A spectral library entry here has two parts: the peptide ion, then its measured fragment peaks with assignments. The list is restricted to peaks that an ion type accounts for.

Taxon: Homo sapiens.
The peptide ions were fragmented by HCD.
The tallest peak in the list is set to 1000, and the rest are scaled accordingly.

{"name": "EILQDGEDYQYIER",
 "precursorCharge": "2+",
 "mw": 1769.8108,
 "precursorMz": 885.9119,
 "data": [[101.071, 135, "imm(Q)"], [102.055, 70, "a1"], [136.076, 154, "imm(Y)"], [175.119, 333, "y1"], [187.072, 56, "internal GE"], [215.139, 906, "a2"], [216.098, 37, "internal QD-CO"], [225.124, 202, "b2-H2O"], [242.150, 389, "internal LQ"], [243.134, 824, "b2"], [244.093, 179, "internal QD"], [292.129, 36, "internal YQ"], [302.099, 67, "internal DGE"], [304.162, 283, "y2"], [338.207, 201, "b3-H2O"], [355.235, 60, "internal ILQ"], [356.218, 112, "b3"], [357.177, 229, "internal LQD"], [417.246, 224, "y3"], [580.310, 332, "y4"], [691.342, 45, "y5-NH3"], [699.303, 166, "y11-H2O(2+)"], [708.368, 225, "y5"], [871.431, 438, "y6"], [986.458, 419, "y7"], [1115.503, 137, "y8"], [1154.517, 40, "y9-H2O"], [1155.504, 45, "y9-NH3"], [1172.523, 733, "y9"], [1269.539, 57, "y10-H2O"], [1270.527, 59, "y10-NH3"], [1287.550, 1000, "y10"], [1397.596, 67, "y11-H2O"], [1398.587, 290, "y11-NH3"], [1415.609, 303, "y11"], [1528.695, 184, "y12"]]}
Reliability: very high

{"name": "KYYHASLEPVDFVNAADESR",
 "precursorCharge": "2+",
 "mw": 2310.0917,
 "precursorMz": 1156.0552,
 "data": [[110.072, 93, "imm(H)"], [175.119, 40, "y1"], [209.103, 116, "internal HA"], [247.144, 59, "internal FV"], [262.151, 144, "y2"], [273.134, 18, "internal YH-CO"], [301.130, 186, "internal YH"], [372.166, 137, "internal YHA"], [391.194, 227, "y3"], [437.219, 65, "b3-H2O"], [455.231, 59, "b3"], [464.194, 70, "internal YYH"], [506.225, 60, "y4"], [535.231, 36, "internal YYHA"], [564.295, 73, "a4"], [574.279, 67, "b4-H2O"], [577.258, 63, "y5"], [592.288, 304, "b4"], [635.334, 81, "a5"], [645.319, 43, "b5-H2O"], [648.298, 74, "y6"], [663.324, 270, "b5"], [722.365, 30, "a6"], [732.350, 50, "b6-H2O"], [745.317, 38, "y7-NH3"], [750.355, 96, "b6"], [762.336, 114, "y7"], [835.448, 69, "a7"], [845.423, 74, "b7-H2O"], [861.404, 47, "y8"], [863.438, 212, "b7"], [928.941, 151, "y17(2+)"], [964.489, 66, "a8"], [974.479, 54, "b8-H2O"], [992.483, 540, "b8"], [1008.471, 408, "y9"], [1092.004, 48, "y19(2+)"], [1123.503, 100, "y10"], [1147.042, 190, "precursor-H2O(2+)"], [1188.601, 35, "b10"], [1303.635, 131, "b11"], [1319.622, 1000, "y12"], [1430.657, 54, "y13-H2O"], [1448.665, 318, "y13"], [1549.751, 44, "b13"], [1561.752, 151, "y14"], [1648.783, 415, "y15"], [1719.822, 259, "y16"], [1856.885, 49, "y17"], [1920.911, 49, "b17"]]}
Reliability: very high

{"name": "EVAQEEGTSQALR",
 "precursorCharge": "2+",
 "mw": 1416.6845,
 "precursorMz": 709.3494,
 "data": [[175.119, 277, "y1"], [200.104, 485, "internal AQ"], [201.124, 517, "a2"], [211.108, 145, "b2-H2O"], [229.119, 187, "b2"], [240.098, 51, "internal QE-H2O"], [258.109, 139, "internal QE"], [282.145, 198, "b3-H2O"], [288.203, 93, "y2"], [299.172, 164, "internal VAQ"], [329.145, 143, "internal AQE"], [359.243, 182, "y3"], [387.150, 36, "internal QEE"], [410.206, 57, "b4-H2O"], [487.303, 172, "y4"], [539.245, 58, "b5-H2O"], [550.772, 169, "y10-H2O(2+)"], [574.330, 370, "y5"], [675.382, 185, "y6"], [714.394, 32, "y7-H2O"], [715.381, 39, "y7-NH3"], [732.401, 1000, "y7"], [843.434, 98, "y8-H2O"], [844.425, 49, "y8-NH3"], [861.444, 766, "y8"], [972.482, 207, "y9-H2O"], [973.467, 129, "y9-NH3"], [990.486, 899, "y9"], [1101.530, 45, "y10-NH3"], [1118.539, 182, "y10"], [1189.587, 199, "y11"]]}
Reliability: very high